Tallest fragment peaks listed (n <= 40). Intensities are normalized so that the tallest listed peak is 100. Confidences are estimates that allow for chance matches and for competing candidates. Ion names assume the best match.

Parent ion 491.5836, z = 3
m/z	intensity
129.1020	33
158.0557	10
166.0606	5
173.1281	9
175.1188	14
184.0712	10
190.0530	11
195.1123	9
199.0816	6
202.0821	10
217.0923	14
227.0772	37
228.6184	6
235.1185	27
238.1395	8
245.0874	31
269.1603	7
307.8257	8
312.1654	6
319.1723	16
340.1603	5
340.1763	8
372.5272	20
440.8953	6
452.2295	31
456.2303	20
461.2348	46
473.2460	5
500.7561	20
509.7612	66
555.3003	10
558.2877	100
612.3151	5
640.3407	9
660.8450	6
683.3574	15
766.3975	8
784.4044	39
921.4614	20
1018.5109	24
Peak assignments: 175.1188 is y1 +R, 319.1723 is y3 +GS, 456.2303 is y4 +H, 228.6184 is y4++, 555.3003 is y5 +V, 683.3574 is y6 +Q, 784.4044 is y7 +T, 921.4614 is y8 +H, 461.2348 is y8++, 1018.5109 is y9 +P, 509.7612 is y9++, 558.2877 is y10++ +P, 158.0557 is b2 +[Carbamyl]-GG, 245.0874 is b3 +S, 766.3975 is y7-H2O, 452.2295 is y8-H2O++, 500.7561 is y9-H2O++, 227.0772 is b3-H2O, 340.1603 is b4-H2O, 217.0923 is a3, 195.1123 is int PP, 235.1185 is int PH
Sequence: [Carbamyl]-GGSLPPHTQVHGSR
Confidence: 0.99
Molecular formula: C61H97N23O20
Calculated monoisotopic mass: 1471.7280 Da
Precursor error: +0.6 ppm
Intensity explained: 77%
Precursor neutral mass: 1471.729 Da
Order not shown by the fragments: G1-G2, G12-S13

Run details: Source organism: Homo sapiens. The sample: clinical group: histologically normal; time: fetal; material: heart; extract: basic reversed-phase peptide fractionation; method: basic reversed-phase fractionation, LTQ Orbitrap Elite; fraction: 12. The proteins underwent trypsin digestion. MS/MS fragmentation: HCD.